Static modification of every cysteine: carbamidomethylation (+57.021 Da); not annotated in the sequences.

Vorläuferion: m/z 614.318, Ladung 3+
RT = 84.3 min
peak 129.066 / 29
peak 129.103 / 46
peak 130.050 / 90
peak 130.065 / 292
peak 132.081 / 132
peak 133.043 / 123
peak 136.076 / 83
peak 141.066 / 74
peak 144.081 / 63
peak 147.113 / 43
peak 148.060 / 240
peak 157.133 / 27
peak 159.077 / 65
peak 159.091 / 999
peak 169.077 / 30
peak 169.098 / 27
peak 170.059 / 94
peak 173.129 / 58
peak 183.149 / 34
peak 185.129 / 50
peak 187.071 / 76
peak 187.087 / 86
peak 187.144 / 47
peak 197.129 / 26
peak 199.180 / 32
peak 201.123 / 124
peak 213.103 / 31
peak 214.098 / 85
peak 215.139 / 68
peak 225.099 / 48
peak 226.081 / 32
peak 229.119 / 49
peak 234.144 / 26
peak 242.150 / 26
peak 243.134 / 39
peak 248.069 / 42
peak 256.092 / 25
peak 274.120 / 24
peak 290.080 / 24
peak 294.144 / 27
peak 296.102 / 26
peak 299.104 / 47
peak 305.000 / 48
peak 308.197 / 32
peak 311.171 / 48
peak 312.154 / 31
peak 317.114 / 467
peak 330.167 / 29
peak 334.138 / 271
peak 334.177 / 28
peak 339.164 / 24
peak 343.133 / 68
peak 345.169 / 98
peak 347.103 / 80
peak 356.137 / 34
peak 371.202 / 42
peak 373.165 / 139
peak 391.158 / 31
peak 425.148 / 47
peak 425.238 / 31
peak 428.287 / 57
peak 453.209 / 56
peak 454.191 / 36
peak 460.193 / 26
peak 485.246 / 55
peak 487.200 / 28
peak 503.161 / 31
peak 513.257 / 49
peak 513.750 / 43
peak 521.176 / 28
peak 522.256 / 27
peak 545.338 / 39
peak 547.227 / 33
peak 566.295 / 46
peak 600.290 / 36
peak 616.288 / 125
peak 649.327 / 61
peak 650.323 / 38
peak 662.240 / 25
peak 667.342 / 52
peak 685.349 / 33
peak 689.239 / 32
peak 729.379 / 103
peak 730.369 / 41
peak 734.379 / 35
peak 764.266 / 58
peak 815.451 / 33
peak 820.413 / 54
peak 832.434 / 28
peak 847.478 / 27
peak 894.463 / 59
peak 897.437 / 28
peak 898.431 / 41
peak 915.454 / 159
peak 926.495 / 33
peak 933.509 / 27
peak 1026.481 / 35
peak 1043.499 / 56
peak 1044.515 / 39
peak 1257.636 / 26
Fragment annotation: 147.113 (y_1 +K), 234.144 (y_2 +S), 371.202 (y_3 +H), 485.246 (y_4 +N), 616.288 (y_5 +M), 729.379 (y_6 +L), 915.454 (y_7 +W), 1043.499 (y_8 +Q), 522.256 (y_8^2+), 1257.636 (y_10 +TL), 685.349 (b_6), 926.495 (b_8 +LQ), 129.103 (y_1-H2O), 897.437 (y_7-H2O), 898.431 (y_7-NH3), 1026.481 (y_8-NH3), 513.257 (y_8-H2O^2+), 513.750 (y_8-NH3^2+), 734.379 (y_12-H2O^2+), 225.099 (b_2-H2O), 226.081 (b_2-NH3), 339.164 (b_3-NH3), 453.209 (b_4-H2O), 454.191 (b_4-NH3), 566.295 (b_5-H2O), 667.342 (b_6-H2O), 312.154 (int DIT-H2O), 330.167 (int DIT), 159.091 (imm. W)
Call: QNIDITLQWLMNHSK
Reliability: 0.99
Not ruled out: none
PTMs: none | Chemical formula: C81H129N23O24S | Intensity explained: 34% | Backbone bonds with an ion: 10 of 14 | Residues the ladder does not order: Q1-I5

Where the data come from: Proteins were subjected to digestion with trypsin. Precursors were fragmented using HCD; instrument: Q Exactive HF-X.